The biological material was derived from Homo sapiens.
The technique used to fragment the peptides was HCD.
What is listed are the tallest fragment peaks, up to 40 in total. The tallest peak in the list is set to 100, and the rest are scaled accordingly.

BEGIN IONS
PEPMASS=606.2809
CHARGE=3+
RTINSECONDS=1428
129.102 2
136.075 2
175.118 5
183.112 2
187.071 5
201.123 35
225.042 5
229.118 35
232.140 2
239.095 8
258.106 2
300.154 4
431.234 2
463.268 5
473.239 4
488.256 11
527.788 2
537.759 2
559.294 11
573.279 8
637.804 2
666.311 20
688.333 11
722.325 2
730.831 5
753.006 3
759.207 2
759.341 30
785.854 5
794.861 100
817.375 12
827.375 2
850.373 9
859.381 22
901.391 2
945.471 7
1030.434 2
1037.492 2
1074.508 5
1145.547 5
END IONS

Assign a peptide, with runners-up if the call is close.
{"VEAGEGEAEKEEAGAQGR": "99%"}

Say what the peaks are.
{"y16²⁺": 794.86, "b2": 229.12, "a2": 201.12, "y15²⁺": 759.34, "y17²⁺": 859.38, "y13²⁺": 666.31, "y8": 817.38, "y5": 488.26, "y6": 559.29, "y7": 688.33, "y17-H2O²⁺": 850.37, "y11²⁺": 573.28, "y9": 945.47, "y14²⁺": 730.83, "y11": 1145.55, "y16-H2O²⁺": 785.85, "y10": 1074.51, "y1": 175.12, "int(GE)": 187.07, "y9²⁺": 473.24, "b3": 300.15, "y4": 431.23, "y2": 232.14, "y14-NH3²⁺": 722.33, "y10²⁺": 537.76, "y12²⁺": 637.80, "int(EAG)": 258.11}

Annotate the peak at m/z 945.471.
m/z 945.471 is identified as y9, representing the last 9 residues (KEEAGAQGR), charge 1+.